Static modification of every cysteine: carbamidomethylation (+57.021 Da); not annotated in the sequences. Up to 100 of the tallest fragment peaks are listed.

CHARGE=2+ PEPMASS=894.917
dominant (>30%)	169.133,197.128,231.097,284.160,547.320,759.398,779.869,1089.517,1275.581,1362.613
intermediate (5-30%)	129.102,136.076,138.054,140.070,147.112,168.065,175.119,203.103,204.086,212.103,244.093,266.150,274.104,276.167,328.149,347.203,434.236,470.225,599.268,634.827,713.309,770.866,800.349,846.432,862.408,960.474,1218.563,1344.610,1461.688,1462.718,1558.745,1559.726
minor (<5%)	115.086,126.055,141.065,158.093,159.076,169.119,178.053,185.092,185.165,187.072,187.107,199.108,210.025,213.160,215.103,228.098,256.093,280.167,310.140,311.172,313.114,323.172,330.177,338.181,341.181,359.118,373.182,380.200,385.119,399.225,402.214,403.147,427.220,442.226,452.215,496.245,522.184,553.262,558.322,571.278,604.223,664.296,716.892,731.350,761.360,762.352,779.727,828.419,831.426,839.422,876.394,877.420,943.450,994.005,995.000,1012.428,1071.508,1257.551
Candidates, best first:
1. TEPVSGEENSPDISATR, confident
Molecular formula: C72H117N21O32 | Theoretical neutral mass: 1787.8174 Da | Matched intensity: 82%
Marked peaks:
175.119: y1 +R
276.167: y2 +T
347.203: y3 +A
434.236: y4 +S
547.320: y5 +I
759.398: y7 +PD
846.432: y8 +S
960.474: y9 +N
1089.517: y10 +E
1218.563: y11 +E
1275.581: y12 +G
1362.613: y13 +S
1461.688: y14 +V
731.350: y14++
1558.745: y15 +P
779.869: y15++
231.097: b2 +TE
328.149: b3 +P
427.220: b4 +V
571.278: b6 +SG
158.093: y1-NH3
330.177: y3-NH3
828.419: y8-H2O
943.450: y9-NH3
1071.508: y10-H2O
1344.610: y13-H2O
770.866: y15-H2O++
310.140: b3-H2O
496.245: b5-H2O
553.262: b6-H2O
1012.428: b10-H2O
203.103: a2
399.225: a4
141.065: int. SA-H2O
159.076: int. SA
169.133: int. PV-CO
185.092: int. SP
187.072: int. GE
187.107: int. VS
197.128: int. PV
244.093: int. EN
256.093: int. SGE-H2O
266.150: int. PVS-H2O
274.104: int. SGE
284.160: int. PVS
341.181: int. PVSG
403.147: int. SGEE
470.225: int. PVSGE
599.268: int. PVSGEE

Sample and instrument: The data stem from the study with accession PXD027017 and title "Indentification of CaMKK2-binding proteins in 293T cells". Sample source (organism): Homo sapiens. Sample conditions: strain: HEK293T; material: cells; genotype: overexpression of Flag-CaMKK2; treatment: pull-down with bait Flag-CaMKK2; extract: anti-Flag immunoprecipitate. Proteins were digested with trypsin. Instrument and fragmentation method: Q Exactive, HCD.